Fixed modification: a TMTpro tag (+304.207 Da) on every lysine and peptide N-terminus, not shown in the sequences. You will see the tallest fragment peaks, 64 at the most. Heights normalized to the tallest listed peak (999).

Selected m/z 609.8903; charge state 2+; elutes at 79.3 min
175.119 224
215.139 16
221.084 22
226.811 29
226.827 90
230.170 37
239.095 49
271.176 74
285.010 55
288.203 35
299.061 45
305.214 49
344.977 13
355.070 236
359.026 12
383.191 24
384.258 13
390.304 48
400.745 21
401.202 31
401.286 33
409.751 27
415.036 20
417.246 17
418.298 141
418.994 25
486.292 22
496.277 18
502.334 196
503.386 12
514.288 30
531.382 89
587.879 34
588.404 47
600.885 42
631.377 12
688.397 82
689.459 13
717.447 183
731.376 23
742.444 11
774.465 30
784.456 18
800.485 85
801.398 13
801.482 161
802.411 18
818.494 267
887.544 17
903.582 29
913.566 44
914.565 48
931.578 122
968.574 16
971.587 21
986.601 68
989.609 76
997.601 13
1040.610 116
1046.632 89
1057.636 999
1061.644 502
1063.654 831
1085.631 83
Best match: LLGETLLR - 99%
Chemical formula: C49[13C]7H100N12[15N]2O15 | Error: -0.6 ppm | Bond coverage: 7 of 7 | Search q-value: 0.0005
Explained peaks: [(818.494, "b5"), (175.119, "y1"), (502.334, "y4"), (717.447, "b4"), (801.482, "y7"), (418.298, "b1"), (931.578, "b6"), (531.382, "b2"), (800.485, "b5-H2O"), (688.397, "y6"), (271.176, "y2-NH3"), (305.214, "whole tag"), (914.565, "b6-H2O isotope"), (390.304, "a1"), (588.404, "b3"), (913.566, "b6-H2O"), (600.885, "precursor-H2O^2"), (288.203, "y2"), (401.286, "y3"), (401.202, "int. LGET"), (903.582, "a6"), (784.456, "y7-NH3"), (384.258, "y3-NH3"), (631.377, "y5"), (503.386, "a2")]

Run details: Digested with trypsin. For these measurements the instrument was Orbitrap Fusion Lumos.